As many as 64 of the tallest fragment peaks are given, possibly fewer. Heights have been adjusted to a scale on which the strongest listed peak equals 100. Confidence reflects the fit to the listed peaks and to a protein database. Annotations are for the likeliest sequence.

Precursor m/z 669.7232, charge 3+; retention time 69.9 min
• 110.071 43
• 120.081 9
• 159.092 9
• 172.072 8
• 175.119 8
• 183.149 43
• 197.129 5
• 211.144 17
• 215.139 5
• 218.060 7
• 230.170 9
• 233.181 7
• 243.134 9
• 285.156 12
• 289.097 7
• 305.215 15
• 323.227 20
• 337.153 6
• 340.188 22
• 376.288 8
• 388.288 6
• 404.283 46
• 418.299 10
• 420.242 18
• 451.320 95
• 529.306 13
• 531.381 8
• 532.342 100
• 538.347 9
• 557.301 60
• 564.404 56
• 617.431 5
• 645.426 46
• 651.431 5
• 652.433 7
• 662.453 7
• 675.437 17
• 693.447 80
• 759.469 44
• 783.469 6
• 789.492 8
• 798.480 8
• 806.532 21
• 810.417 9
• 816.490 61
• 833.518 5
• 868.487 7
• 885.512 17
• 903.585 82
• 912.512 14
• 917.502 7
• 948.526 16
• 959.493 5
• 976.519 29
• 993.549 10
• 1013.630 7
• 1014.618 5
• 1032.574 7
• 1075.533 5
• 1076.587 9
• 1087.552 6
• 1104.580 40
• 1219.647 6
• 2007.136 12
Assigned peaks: y(1) +K(+304.21) 451.320; y(2) +I 564.404; y(3) +E 693.447; y(4) +I 806.532; y(5) +P 903.585; b(1) +(+304.21)-V 404.283; b(2) +Q 532.342; b(3) +L 645.426; b(4) +N 759.469; b(5) +G 816.490; b(6) +C(+57.02) 976.519; b(7) +Q 1104.580; y(3)-H2O 675.437; y(6)-H2O 1013.630; y(6)-NH3 1014.618; b(5)-H2O 798.480; b(6)-NH3 959.493; b(7)-NH3 1087.552; a(1) 376.288; a(3) 617.431; a(6) 948.526; a(7) 1076.587; internal NG 172.072; internal PI-CO 183.149; internal PI 211.144; internal IE-CO 215.139; internal GC(+57.02) 218.060; internal IE 243.134; internal LNG 285.156; internal C(+57.02)Q 289.097; internal PIE 340.188; whole tag 305.215
Match: (+304.21)-VQLNGC(+57.02)QPIEIK(+304.21) (very strong, 99%)
Modified residues: a TMTpro tag on the N-terminus, carbamidomethylation on C6 and a TMTpro tag on K12
Formula: C76[13C]14H153N19[15N]4O25S
Monoisotopic mass: 2006.1480 Da
Precursor mass error: -0.1 ppm
Backbone bonds with an ion: 11 of 11
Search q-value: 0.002
Precursor neutral mass: 2006.148 Da
Stretches of unproven order: none

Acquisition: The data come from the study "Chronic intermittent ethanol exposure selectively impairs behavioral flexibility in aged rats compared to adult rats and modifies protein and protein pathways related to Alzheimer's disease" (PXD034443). The sample was prepared from Rattus norvegicus. Recorded for this sample: material: hippocampus; time: aged (70 weeks old at start); tmt mix: ethanol gavage and water gavage rats; fraction: 7. enzyme=trypsin. The measurements were made on Q Exactive HF.